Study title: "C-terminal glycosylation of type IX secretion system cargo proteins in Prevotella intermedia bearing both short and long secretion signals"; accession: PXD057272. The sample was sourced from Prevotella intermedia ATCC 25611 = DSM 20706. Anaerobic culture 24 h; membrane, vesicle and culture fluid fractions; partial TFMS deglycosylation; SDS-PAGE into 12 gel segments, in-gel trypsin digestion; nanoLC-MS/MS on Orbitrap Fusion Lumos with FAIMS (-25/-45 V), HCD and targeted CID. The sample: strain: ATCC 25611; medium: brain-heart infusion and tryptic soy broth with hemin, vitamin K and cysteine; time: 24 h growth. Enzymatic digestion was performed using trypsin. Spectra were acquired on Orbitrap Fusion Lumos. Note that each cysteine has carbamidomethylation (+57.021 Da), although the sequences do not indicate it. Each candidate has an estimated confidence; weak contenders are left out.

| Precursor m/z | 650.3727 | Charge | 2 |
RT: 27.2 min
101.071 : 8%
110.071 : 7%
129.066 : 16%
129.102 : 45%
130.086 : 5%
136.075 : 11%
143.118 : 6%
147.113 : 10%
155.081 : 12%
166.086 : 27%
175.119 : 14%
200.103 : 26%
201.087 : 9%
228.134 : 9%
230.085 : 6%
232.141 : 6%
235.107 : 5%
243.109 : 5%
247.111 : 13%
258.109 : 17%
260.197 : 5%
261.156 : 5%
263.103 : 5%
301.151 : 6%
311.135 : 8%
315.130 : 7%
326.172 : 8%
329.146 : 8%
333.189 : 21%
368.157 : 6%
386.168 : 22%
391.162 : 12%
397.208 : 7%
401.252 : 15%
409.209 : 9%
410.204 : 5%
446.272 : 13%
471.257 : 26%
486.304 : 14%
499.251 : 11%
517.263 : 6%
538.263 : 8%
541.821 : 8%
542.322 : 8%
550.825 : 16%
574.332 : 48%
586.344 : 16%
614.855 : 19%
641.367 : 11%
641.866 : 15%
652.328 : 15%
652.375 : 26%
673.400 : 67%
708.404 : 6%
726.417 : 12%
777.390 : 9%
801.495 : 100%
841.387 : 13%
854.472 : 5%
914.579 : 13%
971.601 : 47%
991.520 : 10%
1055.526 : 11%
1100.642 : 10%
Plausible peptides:
1) AGAEGIKVQITGR [almost certain]
Modified residues: none
Elemental formula: C55H98N18O18
Theoretical neutral mass: 1298.7306 Da
Precursor mass error: +0.2 ppm
Intensity explained: 68%
Bond coverage: 12 of 12
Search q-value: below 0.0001
Order not fixed by the main ion series: none
Explained peaks:
| m/z | ion |
|---|---|
| 101.071 | a2 |
| 129.066 | b2 |
| 175.119 | y1 |
| 200.103 | b3 |
| 201.087 | internal AE |
| 228.134 | internal VQ |
| 232.141 | y2 |
| 258.109 | internal GAE |
| 301.151 | a4 |
| 311.135 | b4-H2O |
| 315.130 | internal GAEG |
| 329.146 | b4 |
| 333.189 | y3 |
| 368.157 | b5-H2O |
| 386.168 | b5 |
| 401.252 | y7^2 |
| 446.272 | y4 |
| 471.257 | a6 |
| 486.304 | y9^2 |
| 499.251 | b6 |
| 541.821 | y10-H2O^2 |
| 542.322 | y10-H2O^2 13C |
| 550.825 | y10^2 |
| 574.332 | y5 |
| 586.344 | y11^2 |
| 614.855 | y12^2 |
| 641.367 | precursor-H2O^2 |
| 641.866 | precursor-NH3^2 |
| 673.400 | y6 |
| 708.404 | b8-H2O |
| 726.417 | b8 |
| 801.495 | y7 |
| 854.472 | b9 |
| 914.579 | y8 |
| 971.601 | y9 |
| 1100.642 | y10 |